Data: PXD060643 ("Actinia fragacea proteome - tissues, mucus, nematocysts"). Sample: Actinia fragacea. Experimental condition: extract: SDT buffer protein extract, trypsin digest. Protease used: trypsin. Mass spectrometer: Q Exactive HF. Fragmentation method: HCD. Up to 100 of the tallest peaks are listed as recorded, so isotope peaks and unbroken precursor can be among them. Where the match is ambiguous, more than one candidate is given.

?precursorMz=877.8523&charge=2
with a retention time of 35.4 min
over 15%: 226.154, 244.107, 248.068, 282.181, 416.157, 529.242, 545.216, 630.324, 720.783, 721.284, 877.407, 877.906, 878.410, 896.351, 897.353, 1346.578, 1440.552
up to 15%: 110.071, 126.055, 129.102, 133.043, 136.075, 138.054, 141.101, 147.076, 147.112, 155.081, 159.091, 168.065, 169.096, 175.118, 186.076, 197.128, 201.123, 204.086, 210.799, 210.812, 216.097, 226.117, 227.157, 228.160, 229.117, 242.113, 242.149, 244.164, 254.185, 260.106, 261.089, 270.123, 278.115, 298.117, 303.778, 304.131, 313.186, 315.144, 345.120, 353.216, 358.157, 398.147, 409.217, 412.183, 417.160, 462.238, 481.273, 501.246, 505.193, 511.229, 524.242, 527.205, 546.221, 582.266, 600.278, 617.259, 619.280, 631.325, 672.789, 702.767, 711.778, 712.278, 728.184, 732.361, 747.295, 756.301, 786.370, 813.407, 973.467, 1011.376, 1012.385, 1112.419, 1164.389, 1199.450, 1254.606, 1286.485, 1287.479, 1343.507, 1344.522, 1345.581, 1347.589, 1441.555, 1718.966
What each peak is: 175.118 (y1+), 409.217 (y3+), 524.242 (y4+), 896.351 (y7+), 1011.376 (y8+), 1112.419 (y9+), 1199.450 (y10+), 1286.485 (y11+), 1343.507 (y12+), 1440.552 (y13+), 720.783 (y13++), 756.301 (y14++), 244.107 (b2+), 315.144 (b3+), 711.778 (y13-H2O++), 747.295 (y14-H2O++), 226.117 (GAP internal), 242.113 (PGS internal), 545.216 (PGSSTD internal), 133.043 (imm(C(cam))), 136.075 (imm(Y)), 159.091 (imm(W)), 546.221 (PGSSTD internal M+1), 712.278 (y13-H2O++ M+1), 721.284 (y13++ M+1), 897.353 (y7+ M+1), 1012.385 (y8+ M+1), 1287.479 (y11+ M+1), 1441.555 (y13+ M+1)
Call: WGAPGSSTDPC(+57.02)DDAYR (high)
Modified residues: carbamidomethylation on C11
Bond coverage: 11 of 15